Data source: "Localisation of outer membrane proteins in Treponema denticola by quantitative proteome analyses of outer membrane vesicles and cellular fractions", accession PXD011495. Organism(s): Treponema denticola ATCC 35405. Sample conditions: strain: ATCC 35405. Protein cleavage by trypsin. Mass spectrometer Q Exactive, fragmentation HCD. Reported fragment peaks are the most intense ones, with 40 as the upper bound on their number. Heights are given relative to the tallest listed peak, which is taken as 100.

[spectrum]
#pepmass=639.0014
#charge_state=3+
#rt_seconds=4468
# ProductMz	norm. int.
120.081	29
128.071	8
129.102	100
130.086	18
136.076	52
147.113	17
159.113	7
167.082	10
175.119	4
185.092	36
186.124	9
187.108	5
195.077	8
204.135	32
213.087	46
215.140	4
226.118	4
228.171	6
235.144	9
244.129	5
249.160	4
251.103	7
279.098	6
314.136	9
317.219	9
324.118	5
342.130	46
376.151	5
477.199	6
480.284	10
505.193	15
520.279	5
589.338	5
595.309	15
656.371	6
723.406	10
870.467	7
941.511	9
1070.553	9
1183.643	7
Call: (+26.02)-EGEYVKLEAFKDYLGK [fairly high, 90%]
PTMs: an acetaldehyde adduct on the N-terminus
Error: +2.6 ppm
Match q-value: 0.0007
Protein match: Peptide ABC transporter, peptide-binding protein OppA (oppA, Q73NT1)
Protein positions: 215-230
Measured neutral mass: 1913.982 Da
Residues whose order the peaks leave open: E1-G2
Labelled peaks:
m/z 120.081: immonium F
m/z 128.071: a1
m/z 129.102: y1-18
m/z 130.086: y1-17
m/z 136.076: immonium Y
m/z 147.113: y1
m/z 159.113: y3(2+)
m/z 185.092: a2
m/z 186.124: y2-18
m/z 187.108: y2-17
m/z 195.077: b2-18
m/z 204.135: y2
m/z 213.087: b2
m/z 228.171: int VK
m/z 244.129: int KD
m/z 251.103: int DY-28
m/z 279.098: int DY
m/z 314.136: a3
m/z 317.219: y3
m/z 324.118: b3-18
m/z 342.130: b3
m/z 477.199: a4
m/z 480.284: y4
m/z 505.193: b4
m/z 520.279: int EYVK
m/z 595.309: y5
m/z 656.371: y11(2+)
m/z 723.406: y6
m/z 870.467: y7
m/z 941.511: y8
m/z 1070.553: y9
m/z 1183.643: y10